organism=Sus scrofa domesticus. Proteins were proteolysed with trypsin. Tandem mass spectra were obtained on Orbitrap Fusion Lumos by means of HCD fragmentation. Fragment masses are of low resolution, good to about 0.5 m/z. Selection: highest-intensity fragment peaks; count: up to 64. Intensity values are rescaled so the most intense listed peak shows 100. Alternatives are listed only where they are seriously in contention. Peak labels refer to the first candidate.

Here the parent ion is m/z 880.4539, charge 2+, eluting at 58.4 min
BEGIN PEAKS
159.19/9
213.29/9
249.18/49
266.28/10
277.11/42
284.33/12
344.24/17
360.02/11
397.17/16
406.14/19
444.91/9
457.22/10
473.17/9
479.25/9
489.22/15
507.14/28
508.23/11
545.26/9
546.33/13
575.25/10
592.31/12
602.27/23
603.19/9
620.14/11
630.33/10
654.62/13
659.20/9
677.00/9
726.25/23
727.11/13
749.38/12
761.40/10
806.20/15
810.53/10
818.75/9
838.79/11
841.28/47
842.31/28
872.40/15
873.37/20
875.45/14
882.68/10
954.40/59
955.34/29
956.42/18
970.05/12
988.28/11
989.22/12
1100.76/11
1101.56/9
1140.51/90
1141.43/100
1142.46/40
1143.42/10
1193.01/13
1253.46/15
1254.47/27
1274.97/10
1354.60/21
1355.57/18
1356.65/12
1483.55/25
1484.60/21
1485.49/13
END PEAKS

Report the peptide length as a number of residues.
It has 14 residues.

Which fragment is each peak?
mz,ion
397.17,y3
726.25,y6
841.28,y7
954.40,y8
1140.51,y9
1253.46,y10
1354.60,y11
1483.55,y12
277.11,b2
406.14,b3
507.14,b4
620.14,b5
806.20,b6
489.22,b4-H2O
602.27,b5-H2O
249.18,a2
479.25,a4
592.31,a5
508.23,b4 isotope
603.19,b5-H2O isotope
727.11,y6 isotope
842.31,y7 isotope
955.34,y8 isotope
1355.57,y11 isotope
1484.60,y12 isotope

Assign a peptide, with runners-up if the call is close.
#1 YLETLWLDNTNLEK[+8.0142] (99%)

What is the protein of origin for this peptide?
Chondroadherin (CHAD, A0A8D0ZWX7), residues 245 to 258 (shared; other genes: 2).

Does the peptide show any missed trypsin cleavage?
Missed cleavages: none.

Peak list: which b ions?
b2, b3, b4, b5 and b6.